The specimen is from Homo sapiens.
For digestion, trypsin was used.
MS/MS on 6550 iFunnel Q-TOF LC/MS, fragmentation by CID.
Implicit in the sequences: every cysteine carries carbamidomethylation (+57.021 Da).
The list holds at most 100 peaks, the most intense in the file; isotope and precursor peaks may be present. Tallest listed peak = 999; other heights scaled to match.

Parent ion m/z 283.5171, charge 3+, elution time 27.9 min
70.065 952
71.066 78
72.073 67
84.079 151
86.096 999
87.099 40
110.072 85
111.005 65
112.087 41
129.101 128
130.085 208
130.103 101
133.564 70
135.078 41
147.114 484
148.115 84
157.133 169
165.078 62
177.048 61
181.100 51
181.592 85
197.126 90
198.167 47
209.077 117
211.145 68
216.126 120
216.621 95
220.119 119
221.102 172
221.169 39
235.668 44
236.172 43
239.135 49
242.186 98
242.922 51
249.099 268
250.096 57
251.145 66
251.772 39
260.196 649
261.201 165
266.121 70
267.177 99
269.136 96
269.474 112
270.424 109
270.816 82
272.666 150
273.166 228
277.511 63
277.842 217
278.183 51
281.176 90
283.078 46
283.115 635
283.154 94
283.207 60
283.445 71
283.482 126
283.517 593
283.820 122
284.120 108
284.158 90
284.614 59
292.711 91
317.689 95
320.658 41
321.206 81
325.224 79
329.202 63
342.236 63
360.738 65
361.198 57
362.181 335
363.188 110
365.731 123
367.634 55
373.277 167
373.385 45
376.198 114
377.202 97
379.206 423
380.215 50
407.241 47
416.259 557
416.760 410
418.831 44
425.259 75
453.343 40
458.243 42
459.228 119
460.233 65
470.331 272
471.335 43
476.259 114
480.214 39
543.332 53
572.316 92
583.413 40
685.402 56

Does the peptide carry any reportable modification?
None.

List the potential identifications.
#1 QHLPLIK - 99%

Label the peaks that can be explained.
86.096 (L/I immonium), 70.065 (P immonium), 260.196 (y2), 283.517 (prec³⁺), 147.114 (y1), 379.206 (b3), 362.181 (b3-NH3), 470.331 (y4), 249.099 (b2-NH3), 277.842 (prec-NH3³⁺), 130.085 (y1-NH3), 373.277 (y3), 261.201 (y2+i), 84.079 (K-NH3 immonium), 129.101 (y1-H2O), 459.228 (b4-NH3), 476.259 (b4), 363.188 (b3-NH3+i), 242.186 (y2-H2O), 572.316 (b5-NH3), 110.072 (H immonium), 181.592 (b3-NH3²⁺), 148.115 (y1+i), 266.121 (b2), 133.564 (b2²⁺), 460.233 (b4-NH3+i), 360.738 (y6²⁺), 277.511 (prec-H2O³⁺), 361.198 (b3-H2O), 685.402 (b6-NH3), 181.100 (b3-H2O²⁺), 235.668 (y4²⁺), 471.335 (y4+i), 458.243 (b4-H2O), 583.413 (y5), 87.099 (L/I immonium+i)